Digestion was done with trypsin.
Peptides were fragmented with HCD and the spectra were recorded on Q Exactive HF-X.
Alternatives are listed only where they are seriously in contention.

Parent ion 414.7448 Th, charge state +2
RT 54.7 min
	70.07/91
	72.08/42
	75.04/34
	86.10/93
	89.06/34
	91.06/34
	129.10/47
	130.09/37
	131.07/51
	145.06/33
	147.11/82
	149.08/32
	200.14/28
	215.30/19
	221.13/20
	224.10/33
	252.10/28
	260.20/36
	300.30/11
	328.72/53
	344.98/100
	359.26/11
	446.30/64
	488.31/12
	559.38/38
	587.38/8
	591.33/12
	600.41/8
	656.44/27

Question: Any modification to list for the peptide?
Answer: No modification to report.

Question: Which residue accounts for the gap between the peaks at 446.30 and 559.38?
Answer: They sit 113.08 apart, and that matches leucine or isoleucine (L/I) (residue mass 113.08).

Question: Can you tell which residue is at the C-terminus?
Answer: That is lysine (K).

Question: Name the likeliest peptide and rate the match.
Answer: DGPLSVLK [almost certain]

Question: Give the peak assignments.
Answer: y1+ 147.11, y2+ 260.20, y3+ 359.26, y4+ 446.30, y5+ 559.38, y6+ 656.44, y6++ 328.72, y1-H2O+ 129.10, y1-NH3+ 130.09, b3-H2O+ 252.10, a2+ 145.06, Imm-P 70.07, Imm-V 72.08, Imm-L/I 86.10

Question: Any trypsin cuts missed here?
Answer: Zero.

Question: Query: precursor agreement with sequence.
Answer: The calculated m/z equals 414.7449; accordingly, the error equals -0.3 ppm.

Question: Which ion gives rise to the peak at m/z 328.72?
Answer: m/z: 328.72 | Ion: y6++ | Description: the last 6 residues (PLSVLK), charge 2+

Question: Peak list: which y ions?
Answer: y1, y2, y3, y4, y5 and y6.